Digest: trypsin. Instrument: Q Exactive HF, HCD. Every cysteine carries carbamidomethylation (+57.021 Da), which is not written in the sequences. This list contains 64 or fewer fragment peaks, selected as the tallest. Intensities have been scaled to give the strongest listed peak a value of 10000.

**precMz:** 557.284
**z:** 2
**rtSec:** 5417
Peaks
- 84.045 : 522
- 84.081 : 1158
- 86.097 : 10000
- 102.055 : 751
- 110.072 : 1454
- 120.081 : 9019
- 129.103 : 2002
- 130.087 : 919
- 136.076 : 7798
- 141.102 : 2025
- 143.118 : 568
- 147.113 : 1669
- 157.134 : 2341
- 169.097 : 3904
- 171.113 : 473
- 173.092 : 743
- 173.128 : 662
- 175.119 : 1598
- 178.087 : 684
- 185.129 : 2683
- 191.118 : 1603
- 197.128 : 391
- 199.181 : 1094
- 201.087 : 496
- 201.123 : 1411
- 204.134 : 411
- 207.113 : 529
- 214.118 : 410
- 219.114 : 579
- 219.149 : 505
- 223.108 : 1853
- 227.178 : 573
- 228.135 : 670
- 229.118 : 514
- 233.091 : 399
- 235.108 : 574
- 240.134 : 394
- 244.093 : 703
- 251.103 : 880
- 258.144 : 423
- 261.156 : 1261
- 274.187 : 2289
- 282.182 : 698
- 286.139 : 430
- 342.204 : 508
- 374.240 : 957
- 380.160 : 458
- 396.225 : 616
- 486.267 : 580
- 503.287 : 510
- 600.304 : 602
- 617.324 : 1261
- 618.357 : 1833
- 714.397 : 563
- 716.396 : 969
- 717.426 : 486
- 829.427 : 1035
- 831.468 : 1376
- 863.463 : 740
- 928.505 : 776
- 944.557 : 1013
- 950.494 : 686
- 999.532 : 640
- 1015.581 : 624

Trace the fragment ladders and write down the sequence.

At charge 2+, a precursor m/z of 557.284 gives a neutral mass of 1112.553 Da.

y ladder, starting at 19.018 for water plus a proton, read from the C-terminus:
y1 147.113: +128.095 = K
y2 204.134: +57.021 = G
y3 261.156: +57.022 = G
y4 374.240: +113.084 = L/I
y5 503.287: +129.047 = E
y6 617.324: +114.037 = N
y7 716.396: +99.072 = V
y8 863.463: +147.067 = F
y9 950.494: +87.031 = S
Gap from the last y ion to MH+: 163.07 = Y

Peptide: YSFVNELGGK | calculated mass: 1112.550 Da. Note that the steps do not separate L from I.

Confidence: confident
Annotation: 84.045: imm. E-H2O, 84.081: imm. K-NH3, 86.097: imm. L/I, 102.055: imm. E, 120.081: imm. F, 129.103: y1-H2O, 130.087: y1-NH3, 136.076: imm. Y, 143.118: int. LG-CO, 147.113: y1, 171.113: int. LG, 204.134: y2, 207.113: int. SF-CO, 214.118: int. VN, 223.108: a2, 228.135: int. LGG, 233.091: b2-H2O, 235.108: int. SF, 244.093: int. NE, 251.103: b2, 261.156: y3, 374.240: y4, 380.160: b3-H2O, 503.287: y5, 600.304: y6-NH3, 617.324: y6, 716.396: y7, 863.463: y8, 950.494: y9